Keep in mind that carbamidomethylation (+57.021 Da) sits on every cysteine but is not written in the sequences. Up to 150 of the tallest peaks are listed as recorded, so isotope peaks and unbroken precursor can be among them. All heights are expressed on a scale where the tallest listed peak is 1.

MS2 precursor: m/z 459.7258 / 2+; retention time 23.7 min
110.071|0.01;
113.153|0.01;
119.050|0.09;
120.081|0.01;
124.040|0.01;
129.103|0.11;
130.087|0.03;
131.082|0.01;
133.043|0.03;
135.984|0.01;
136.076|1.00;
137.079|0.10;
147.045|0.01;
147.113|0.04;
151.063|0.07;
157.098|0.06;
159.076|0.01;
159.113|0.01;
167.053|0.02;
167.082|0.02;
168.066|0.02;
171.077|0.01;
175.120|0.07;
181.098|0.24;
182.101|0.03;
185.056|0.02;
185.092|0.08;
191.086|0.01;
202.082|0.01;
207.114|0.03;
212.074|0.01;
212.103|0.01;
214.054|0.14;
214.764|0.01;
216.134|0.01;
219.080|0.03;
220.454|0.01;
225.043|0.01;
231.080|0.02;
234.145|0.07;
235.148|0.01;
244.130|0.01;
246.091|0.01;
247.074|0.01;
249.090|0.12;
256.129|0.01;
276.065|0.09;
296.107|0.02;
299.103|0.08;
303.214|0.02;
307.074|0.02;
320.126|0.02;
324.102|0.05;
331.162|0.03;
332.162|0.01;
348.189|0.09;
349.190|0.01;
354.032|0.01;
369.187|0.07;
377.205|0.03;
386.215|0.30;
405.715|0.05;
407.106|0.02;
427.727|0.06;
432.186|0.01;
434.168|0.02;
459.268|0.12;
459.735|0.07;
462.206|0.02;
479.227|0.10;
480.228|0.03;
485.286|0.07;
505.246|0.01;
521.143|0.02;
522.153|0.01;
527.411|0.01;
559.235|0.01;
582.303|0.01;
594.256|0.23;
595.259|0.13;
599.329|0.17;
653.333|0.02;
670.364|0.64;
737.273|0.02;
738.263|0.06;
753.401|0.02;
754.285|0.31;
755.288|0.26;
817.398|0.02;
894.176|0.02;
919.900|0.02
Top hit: TM[Oxidation]ANVPNR
Match confidence: high, 99%
Elemental formula: C36H63N13O13S
Theoretical neutral mass: 917.4389 Da
Precursor error: -2.0 ppm
Matched intensity: 28%
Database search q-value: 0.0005
Protein match: AT27838p (Dmel\CG14609, Q8T3W3)
Location: 570-577
Precursor neutral mass: 917.437 Da
Fragment matches: y1 (175.120), y3 (386.215), y4 (485.286), y5 (599.329), y6 (670.364), y7 (817.398), b2 (249.090), b3 (320.126), b4 (434.168), y3-NH3 (369.187), y5-NH3 (582.303), y6-NH3 (653.333), y7-CH4SO (753.401), b2-CH4SO (185.092), b2-H2O (231.080), b3-CH4SO (256.129), precursor-CH4SO(2+) (427.727)
Probable co-eluting peptide: YCDMNSK [z=2] - y1 (147.113), y2 (234.145), b2 (324.102), y3 (348.189), y4 (479.227), y5 (594.256), y6 (754.285)

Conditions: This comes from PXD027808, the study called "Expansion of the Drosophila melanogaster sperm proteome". Biological source: Drosophila melanogaster. The sample: strain: w1118; material: sperm from seminal vesicles; time: 7 days old; medium: cornmeal medium. Proteolysis was carried out with trypsin. Spectra were acquired on Q Exactive.